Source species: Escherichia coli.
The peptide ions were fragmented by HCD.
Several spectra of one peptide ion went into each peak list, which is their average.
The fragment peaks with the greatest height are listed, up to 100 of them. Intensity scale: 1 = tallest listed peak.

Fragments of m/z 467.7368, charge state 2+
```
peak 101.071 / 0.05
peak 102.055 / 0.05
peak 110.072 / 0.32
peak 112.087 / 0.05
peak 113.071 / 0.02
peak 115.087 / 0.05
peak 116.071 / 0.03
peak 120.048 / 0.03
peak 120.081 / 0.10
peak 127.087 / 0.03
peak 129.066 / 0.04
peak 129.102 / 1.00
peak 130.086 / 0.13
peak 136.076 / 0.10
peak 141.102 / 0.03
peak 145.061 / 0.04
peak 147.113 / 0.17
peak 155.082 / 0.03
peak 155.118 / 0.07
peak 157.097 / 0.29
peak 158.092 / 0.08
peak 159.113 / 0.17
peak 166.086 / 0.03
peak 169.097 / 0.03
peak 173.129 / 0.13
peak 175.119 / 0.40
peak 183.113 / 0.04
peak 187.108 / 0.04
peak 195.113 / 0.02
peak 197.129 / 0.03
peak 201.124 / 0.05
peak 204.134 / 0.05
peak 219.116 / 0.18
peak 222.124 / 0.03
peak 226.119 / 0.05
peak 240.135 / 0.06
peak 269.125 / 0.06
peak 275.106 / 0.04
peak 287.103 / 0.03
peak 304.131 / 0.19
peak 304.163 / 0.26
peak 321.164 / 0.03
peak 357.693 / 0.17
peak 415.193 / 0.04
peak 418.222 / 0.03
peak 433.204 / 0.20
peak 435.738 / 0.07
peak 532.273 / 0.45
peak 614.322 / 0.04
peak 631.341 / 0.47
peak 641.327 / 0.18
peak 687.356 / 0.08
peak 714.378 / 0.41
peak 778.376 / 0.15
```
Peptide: GVM(+15.99)VVEER, 0.99
Molecular formula: C38H67N11O14S; Calculated monoisotopic mass: 933.4590 Da; Intensity explained: 60%; Bonds covered: 6 of 7; From protein: Iron uptake system component EfeO (efeO, P0AB24); Location: 72-79; Organism: Escherichia coli; Order not shown by the fragments: G1-V2
Peak assignments: 102.055: imm. E, 112.087: imm. R-17, 129.102: a2, 157.097: b2, 158.092: y1-17, 175.119: y1, 240.135: b3-64, 304.131: b3, 304.163: y2, 415.193: y3-18, 433.204: y3, 435.738: parent-64^2, 532.273: y4, 631.341: y5, 714.378: y6-64, 778.376: y6